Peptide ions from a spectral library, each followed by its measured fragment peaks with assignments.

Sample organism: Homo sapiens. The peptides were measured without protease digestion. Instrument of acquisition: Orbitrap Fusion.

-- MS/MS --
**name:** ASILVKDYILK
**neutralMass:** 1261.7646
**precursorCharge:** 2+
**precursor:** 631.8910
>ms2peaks
129.102 (1000) <y1-H2O>
990.471 (816)
878.537 (458) <y7>
875.449 (362)
254.150 (359) <b3-H2O>
991.617 (339) <y8>
779.468 (310) <y6>
110.072 (291)
240.135 (262)
310.152 (246)
260.197 (243) <y2>
651.372 (201) <y5>
120.081 (197)
1103.554 (197)
473.215 (192)
173.439 (192)
147.113 (188) <y1>
732.434 (170)
292.141 (155)
385.245 (108) <b4>
173.448 (106)
421.707 (104)
445.219 (98)
272.161 (94) <b3>
879.825 (92)
727.431 (91) <b7>
890.496 (84) <b8>
159.077 (82) <b2>
742.334 (81)
997.475 (80)
659.295 (79)
789.453 (76)
301.130 (73)
102.055 (72)
421.658 (72)
760.344 (71)
536.345 (71) <y4>
947.912 (71)
316.712 (71)
273.135 (70)
619.347 (70)
529.347 (66)
261.155 (66)
303.178 (66)
520.276 (65) <int KDYI>
316.809 (62)
710.380 (61)
316.769 (60)
742.255 (59)
136.076 (59) <imm(Y)>
175.119 (54)
130.087 (53) <y1-NH3>
421.774 (50)
626.183 (49)
371.230 (49)
270.267 (48)
473.868 (48)
132.102 (46)
129.065 (44)
335.991 (44)
319.111 (43)
173.129 (35)
187.144 (35)
200.961 (34)
Probability: 99%

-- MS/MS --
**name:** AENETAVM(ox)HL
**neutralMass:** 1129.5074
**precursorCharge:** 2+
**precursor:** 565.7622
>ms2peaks
269.161 (1000) <y2>
173.092 (932) <a2>
687.351 (790) <y6>
586.301 (658) <y5>
201.087 (656) <b2>
416.197 (582) <y3>
515.265 (486) <y4>
623.352 (434) <y6-CH4SO>
930.433 (422) <y8>
866.440 (419) <y8-CH4SO>
226.083 (388) <int EN-H2O>
522.304 (359) <y5-CH4SO>
352.198 (331) <y3-CH4SO>
244.093 (330) <int EN>
102.054 (320) <imm(E)>
155.082 (306)
173.443 (302)
110.071 (228) <imm(H)>
285.103 (199) <int M(ox)H>
315.131 (199) <b3>
451.268 (195) <y4-CH4SO>
216.098 (186) <int EN-CO>
752.391 (164) <y7-CH4SO>
556.257 (161)
816.394 (125) <y7>
734.384 (123)
881.272 (118)
1070.444 (118)
422.389 (101)
798.386 (97) <y7-H2O>
317.253 (97)
881.370 (95)
913.422 (91)
398.167 (83)
251.151 (83) <y2-H2O>
199.072 (82)
317.301 (82)
831.395 (79)
384.171 (78) <int VM(ox)H>
693.544 (78)
129.102 (76)
765.385 (74)
221.104 (73)
317.281 (72)
881.079 (65)
327.129 (64)
430.148 (55)
422.422 (54)
444.175 (51) <b4>
181.062 (48)
276.429 (41)
194.832 (39)
209.056 (38)
197.248 (38)
138.055 (38)
219.606 (38)
185.092 (36)
229.042 (36)
192.203 (36)
172.136 (34)
148.673 (31)
127.415 (29)
155.088 (28)
153.171 (27)
Probability: 99%